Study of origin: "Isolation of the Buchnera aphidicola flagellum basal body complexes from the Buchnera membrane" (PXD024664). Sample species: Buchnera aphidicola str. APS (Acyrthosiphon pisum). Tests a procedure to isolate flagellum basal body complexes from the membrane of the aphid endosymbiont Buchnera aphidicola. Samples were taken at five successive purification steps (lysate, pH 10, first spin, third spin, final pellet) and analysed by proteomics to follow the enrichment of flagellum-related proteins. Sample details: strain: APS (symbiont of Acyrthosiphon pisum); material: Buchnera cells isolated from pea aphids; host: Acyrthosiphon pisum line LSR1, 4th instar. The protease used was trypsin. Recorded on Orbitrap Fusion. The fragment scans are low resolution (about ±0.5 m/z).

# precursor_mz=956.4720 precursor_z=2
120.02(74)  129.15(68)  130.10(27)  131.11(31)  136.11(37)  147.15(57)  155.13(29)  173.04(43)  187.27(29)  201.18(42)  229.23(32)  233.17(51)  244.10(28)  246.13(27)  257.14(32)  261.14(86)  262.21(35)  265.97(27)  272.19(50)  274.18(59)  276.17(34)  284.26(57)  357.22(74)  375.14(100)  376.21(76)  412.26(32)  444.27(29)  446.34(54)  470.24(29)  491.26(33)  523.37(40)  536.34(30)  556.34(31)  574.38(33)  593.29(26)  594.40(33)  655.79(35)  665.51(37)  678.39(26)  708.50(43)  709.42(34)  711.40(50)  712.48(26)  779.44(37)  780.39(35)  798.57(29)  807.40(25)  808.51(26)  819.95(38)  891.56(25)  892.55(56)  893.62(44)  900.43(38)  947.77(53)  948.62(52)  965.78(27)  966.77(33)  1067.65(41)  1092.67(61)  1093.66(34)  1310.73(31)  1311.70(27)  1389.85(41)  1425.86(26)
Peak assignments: 129.15 (y1-H2O) | 147.15 (y1) | 246.13 (a2) | 274.18 (b2) | 357.22 (b3-H2O) | 375.14 (b3) | 446.34 (y3) | 470.24 (b4-H2O) | 556.34 (y4-H2O) | 574.38 (y4) | 655.79 (y10++) | 711.40 (y5) | 712.48 (y5 isotope) | 807.40 (y6-NH3) | 819.95 (y13++) | 947.77 (precursor-H2O++) | 1067.65 (y8) | 1310.73 (y10) | 1311.70 (y10 isotope)
Top hit: IC[Carbamidomethyl]TINNENELHQWIK, probability 0.99
Chemical formula: C83H130N24O26S
Theoretical neutral mass: 1910.9309 Da
Precursor neutral mass: 1910.929 Da
Residues whose order the peaks leave open: I1-C2, I4-N5, N6-E7, N8-L10, W13-I14